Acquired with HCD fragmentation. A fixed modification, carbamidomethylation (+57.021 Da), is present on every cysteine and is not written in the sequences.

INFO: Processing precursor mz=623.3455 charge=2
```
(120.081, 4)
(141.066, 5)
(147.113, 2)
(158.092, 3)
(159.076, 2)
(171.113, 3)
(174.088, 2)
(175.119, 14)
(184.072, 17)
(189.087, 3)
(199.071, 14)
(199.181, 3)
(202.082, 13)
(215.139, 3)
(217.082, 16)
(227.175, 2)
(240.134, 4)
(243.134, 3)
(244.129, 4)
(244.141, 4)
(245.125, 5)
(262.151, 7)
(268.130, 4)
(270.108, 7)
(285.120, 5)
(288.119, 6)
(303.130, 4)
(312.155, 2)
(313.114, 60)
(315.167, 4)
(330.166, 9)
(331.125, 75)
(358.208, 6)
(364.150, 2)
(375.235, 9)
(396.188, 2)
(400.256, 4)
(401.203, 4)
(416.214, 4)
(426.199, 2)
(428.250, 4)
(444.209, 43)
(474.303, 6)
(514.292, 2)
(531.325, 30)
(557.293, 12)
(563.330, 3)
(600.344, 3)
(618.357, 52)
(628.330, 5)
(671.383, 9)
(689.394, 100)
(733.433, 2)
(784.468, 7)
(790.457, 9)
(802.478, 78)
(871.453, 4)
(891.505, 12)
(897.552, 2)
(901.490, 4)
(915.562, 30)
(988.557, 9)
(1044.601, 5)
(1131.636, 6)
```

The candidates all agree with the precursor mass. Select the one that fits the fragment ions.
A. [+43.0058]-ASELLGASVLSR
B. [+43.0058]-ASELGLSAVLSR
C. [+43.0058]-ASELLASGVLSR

C ([+43.0058]-ASELLASGVLSR).

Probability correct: 99%
Fragment matches: int. AS-H2O at 141.07, y1-NH3 at 158.09, int. AS at 159.08, a2 at 174.09, y1 at 175.12, b2-H2O at 184.07, int. SE-CO at 189.09, int. SE-H2O at 199.07, int. LL-CO at 199.18, b2 at 202.08, int. EL-CO at 215.14, int. SE at 217.08, int. LL at 227.18, int. EL at 243.13, int. SGV at 244.13, y2-H2O at 244.14, y2-NH3 at 245.13, y2 at 262.15, a3 at 303.13, int. SEL-H2O at 312.16, b3-H2O at 313.11, int. ASGV at 315.17, int. SEL at 330.17, b3 at 331.13, y3-NH3 at 358.21, y3 at 375.24, a4 at 416.21, b4-H2O at 426.20, b4 at 444.21, y4 at 474.30, y5 at 531.33, b5 at 557.29, y6-H2O at 600.34, y6 at 618.36, b6 at 628.33, y7-H2O at 671.38, y7 at 689.39, y8-H2O at 784.47, y8 at 802.48, b9 at 871.45, y9-H2O at 897.55, y9 at 915.56, y10 at 1044.60, y11 at 1131.64